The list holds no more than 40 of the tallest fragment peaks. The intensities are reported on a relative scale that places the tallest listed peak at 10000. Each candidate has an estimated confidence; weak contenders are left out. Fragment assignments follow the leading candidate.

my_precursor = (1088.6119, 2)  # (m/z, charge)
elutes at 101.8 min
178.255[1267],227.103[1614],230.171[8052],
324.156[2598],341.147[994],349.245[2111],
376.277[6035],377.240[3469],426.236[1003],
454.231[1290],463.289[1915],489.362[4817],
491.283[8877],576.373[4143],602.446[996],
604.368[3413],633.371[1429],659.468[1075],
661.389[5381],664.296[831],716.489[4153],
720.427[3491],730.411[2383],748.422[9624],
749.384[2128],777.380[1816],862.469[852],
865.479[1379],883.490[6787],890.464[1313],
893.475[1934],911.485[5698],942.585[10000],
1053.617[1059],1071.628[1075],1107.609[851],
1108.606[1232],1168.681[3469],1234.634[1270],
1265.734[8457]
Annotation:
376.277,y1
489.362,y2
602.446,y3
659.468,y4
716.489,y5
942.585,y7
1071.628,y8
1168.681,y9
1265.734,y10
633.371,y10 2+
377.240,b1
491.283,b2
604.368,b3
661.389,b4
748.422,b5
911.485,b6
1234.634,b9
1053.617,y8-H2O
730.411,b5-H2O
893.475,b6-H2O
349.245,a1
463.289,a2
576.373,a3
720.427,a5
883.490,a6
227.103,int PE
324.156,int PPE
341.147,int PEGG
454.231,int PEGGI
230.171,cleaved tag
Peptide: [+229.1629]-FNIGSYPPEPEGGIIK[+229.1629] [99%]
Modifications: a TMT 6/10/11-plex tag on the N-terminus and a TMT 6/10/11-plex tag on K16 | Calculated monoisotopic mass: 2175.1982 Da | Error: +5.1 ppm | From protein: Flagellar hook protein FlgE (Dhaf_4124, B8FTP1) | Protein positions: 160-175 | Taxon: Desulfitobacterium hafniense | Residues the ladder does not order: P10-E11

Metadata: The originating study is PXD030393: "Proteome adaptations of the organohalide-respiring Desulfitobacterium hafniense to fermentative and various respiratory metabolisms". The sample under study is from Desulfitobacterium hafniense DCB-2. Conditions of this sample: strain: DCB-2; material: cells; extract: OFF-Gel peptide fraction; fraction: 02. Peptides were generated by digestion with trypsin. Acquisition details: instrument Orbitrap Fusion Lumos, fragmentation HCD.